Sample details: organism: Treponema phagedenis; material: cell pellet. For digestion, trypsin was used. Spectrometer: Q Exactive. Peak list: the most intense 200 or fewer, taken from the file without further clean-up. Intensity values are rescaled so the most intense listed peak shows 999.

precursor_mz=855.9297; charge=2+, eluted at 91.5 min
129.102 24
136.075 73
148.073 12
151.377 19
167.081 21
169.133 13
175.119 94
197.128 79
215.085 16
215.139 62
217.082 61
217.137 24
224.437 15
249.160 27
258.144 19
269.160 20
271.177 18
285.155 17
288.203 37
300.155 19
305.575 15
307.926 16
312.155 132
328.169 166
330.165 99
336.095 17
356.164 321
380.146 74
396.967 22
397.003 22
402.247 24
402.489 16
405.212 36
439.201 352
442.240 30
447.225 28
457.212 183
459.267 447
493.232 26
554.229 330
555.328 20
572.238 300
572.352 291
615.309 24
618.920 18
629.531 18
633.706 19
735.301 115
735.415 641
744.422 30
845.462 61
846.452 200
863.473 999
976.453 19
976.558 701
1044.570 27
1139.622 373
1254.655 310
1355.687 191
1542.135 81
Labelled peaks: 175.119 y1, 288.203 y2, 402.247 y3, 459.267 y4, 572.352 y5, 735.415 y6, 863.473 y7, 976.558 y8, 1139.622 y9, 1254.655 y10, 1355.687 y11, 356.164 b3, 457.212 b4, 572.238 b5, 735.301 b6, 976.453 b8, 271.177 y2-NH3, 442.240 y4-NH3, 555.328 y5-NH3, 846.452 y7-NH3, 439.201 b4-H2O, 554.229 b5-H2O, 215.085 a2, 328.169 a3, 197.128 internal-IT-H2O, 215.139 internal-IT, 217.082 internal-TD, 285.155 internal-LGN, 312.155 internal-ITD-H2O, 330.165 internal-ITD, 380.146 internal-TDY, 405.212 internal-YIQ, 493.232 internal-ITDY, 136.075 immonium Y
Match: (pyro)-QMITDYIQYLGNLR (99%)
Modified residues: cyclisation to pyroglutamate on the N-terminus
Chemical formula: C77H119N19O23S
Monoisotopic mass: 1709.8447 Da
Precursor error: +0.1 ppm
Intensity explained: 92%
Bond coverage: 11 of 13
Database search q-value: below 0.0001
Source protein: Ribonucleoside-diphosphate reductase subunit beta (nrdB, A0A0B7GXB1)
Location: 284-297
Residues whose order the peaks leave open: Q1-I3